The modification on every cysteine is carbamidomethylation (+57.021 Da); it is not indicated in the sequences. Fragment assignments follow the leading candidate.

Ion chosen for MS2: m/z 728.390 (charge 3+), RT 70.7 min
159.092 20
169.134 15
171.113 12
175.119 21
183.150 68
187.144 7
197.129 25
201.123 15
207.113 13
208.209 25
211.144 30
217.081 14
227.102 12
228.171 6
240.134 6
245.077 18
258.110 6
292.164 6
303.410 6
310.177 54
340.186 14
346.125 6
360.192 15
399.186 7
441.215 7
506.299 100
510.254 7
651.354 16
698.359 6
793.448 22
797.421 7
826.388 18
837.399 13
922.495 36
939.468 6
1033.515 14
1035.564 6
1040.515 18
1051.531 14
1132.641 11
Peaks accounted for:
mz,ion
310.177,y2
506.299,y4
793.448,y7
922.495,y8
1035.564,y9
1132.641,y10
228.171,b2
837.399,b7
1051.531,b9
292.164,y2-H2O
211.144,b2-NH3
1033.515,b9-H2O
169.134,internal VP-CO
197.129,internal VP
201.123,internal TV
217.081,internal TD
245.077,internal DE
340.186,internal PIE
346.125,internal TDE
360.192,internal PVY
Sequences that fit:
1. VKTYTDELTPIESTVPVYK | 0.90
Chemical formula: C100H159N21O33; Theoretical neutral mass: 2182.1409 Da; Intensity explained: 60%; Bonds covered: 8 of 18; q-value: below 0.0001; Organism: Felis catus; Stretches of unproven order: V1-K2, T3-E7, L8-T9, S13-V15, P16-V17, Y18-K19

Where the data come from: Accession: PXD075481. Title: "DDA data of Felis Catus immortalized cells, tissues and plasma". The sample under study is from Felis catus. Conditions of this sample: material: brain tissue; health: healthy. Protease: trypsin. Acquisition: HCD on Q Exactive HF.